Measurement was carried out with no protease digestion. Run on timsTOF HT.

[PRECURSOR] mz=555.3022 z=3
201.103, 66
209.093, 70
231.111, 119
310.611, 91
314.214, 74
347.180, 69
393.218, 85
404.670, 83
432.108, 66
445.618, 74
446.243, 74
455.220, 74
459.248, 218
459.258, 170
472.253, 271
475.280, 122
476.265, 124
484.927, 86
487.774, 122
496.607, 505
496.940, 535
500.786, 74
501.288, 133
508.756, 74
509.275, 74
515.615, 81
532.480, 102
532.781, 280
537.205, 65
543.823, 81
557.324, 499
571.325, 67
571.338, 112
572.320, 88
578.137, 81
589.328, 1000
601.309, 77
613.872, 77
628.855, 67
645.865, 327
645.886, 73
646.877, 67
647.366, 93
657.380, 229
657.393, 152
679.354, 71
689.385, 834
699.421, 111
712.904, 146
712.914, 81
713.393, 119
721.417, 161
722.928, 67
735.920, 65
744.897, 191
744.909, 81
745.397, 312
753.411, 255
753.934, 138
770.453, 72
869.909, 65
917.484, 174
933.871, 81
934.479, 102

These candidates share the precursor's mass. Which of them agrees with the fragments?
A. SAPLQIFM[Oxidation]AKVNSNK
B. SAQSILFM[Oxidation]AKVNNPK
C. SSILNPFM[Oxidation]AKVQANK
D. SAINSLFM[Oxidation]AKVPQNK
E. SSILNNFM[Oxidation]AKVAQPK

Answer B: SAQSILFM[Oxidation]AKVNNPK.

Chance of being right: 99%
What each peak is: 446.243 -> int. M[Oxidation]AKV, 455.220 -> y4-NH3, 459.248 -> y8²⁺, 472.253 -> y4, 500.786 -> y9-CH4SO²⁺, 532.781 -> y9²⁺, 557.324 -> y10-CH4SO²⁺, 571.325 -> y5, 589.328 -> y10²⁺, 645.865 -> y11²⁺, 657.380 -> y12-CH4SO²⁺, 689.385 -> y12²⁺, 699.421 -> y6, 721.417 -> y13-CH4SO²⁺, 744.897 -> y13-NH3²⁺, 745.397 -> y13-NH3²⁺+i, 753.411 -> y13²⁺, 770.453 -> y7, 917.484 -> y8